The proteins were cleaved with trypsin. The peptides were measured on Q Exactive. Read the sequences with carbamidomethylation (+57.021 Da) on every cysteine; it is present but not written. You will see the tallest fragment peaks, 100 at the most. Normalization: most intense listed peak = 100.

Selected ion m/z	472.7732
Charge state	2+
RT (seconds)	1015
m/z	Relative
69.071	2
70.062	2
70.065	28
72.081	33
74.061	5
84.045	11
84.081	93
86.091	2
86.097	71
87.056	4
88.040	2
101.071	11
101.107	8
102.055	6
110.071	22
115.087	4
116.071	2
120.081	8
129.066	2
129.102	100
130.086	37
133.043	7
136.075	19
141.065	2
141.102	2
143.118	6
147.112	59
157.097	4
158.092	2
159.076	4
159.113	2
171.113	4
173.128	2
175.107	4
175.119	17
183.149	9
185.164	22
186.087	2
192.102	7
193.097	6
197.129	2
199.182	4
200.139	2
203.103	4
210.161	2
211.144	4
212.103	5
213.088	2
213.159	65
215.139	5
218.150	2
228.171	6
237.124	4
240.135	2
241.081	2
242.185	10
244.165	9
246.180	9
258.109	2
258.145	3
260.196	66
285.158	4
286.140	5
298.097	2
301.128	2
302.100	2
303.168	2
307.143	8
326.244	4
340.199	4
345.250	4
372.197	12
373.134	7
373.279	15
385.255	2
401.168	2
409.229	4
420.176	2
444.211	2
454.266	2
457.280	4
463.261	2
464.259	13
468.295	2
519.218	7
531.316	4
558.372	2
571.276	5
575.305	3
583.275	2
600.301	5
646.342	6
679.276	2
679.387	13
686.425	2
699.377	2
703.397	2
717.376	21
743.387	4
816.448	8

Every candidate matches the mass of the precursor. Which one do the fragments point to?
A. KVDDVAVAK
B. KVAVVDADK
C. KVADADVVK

Candidate C, KVADADVVK.

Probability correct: 99%
Fragment assignments:
| m/z | ion |
|---|---|
| 147.112 | y1 |
| 246.180 | y2 |
| 345.250 | y3 |
| 531.316 | y5 |
| 646.342 | y6 |
| 717.376 | y7 |
| 816.448 | y8 |
| 228.171 | b2 |
| 600.301 | b6 |
| 699.377 | b7 |
| 129.102 | y1-18 |
| 130.086 | y1-17 |
| 210.161 | b2-18 |
| 211.144 | b2-17 |
| 583.275 | b6-17 |
| 101.107 | a1 |
| 464.259 | precursor-17^2 |
| 258.109 | int(ADA) |
| 286.140 | int(VAD) |
| 302.100 | int(DAD) |
| 373.134 | int(ADAD) |
| 401.168 | int(DADV) |
| 72.081 | immonium V |
| 84.081 | immonium K-17 |
| 88.040 | immonium D |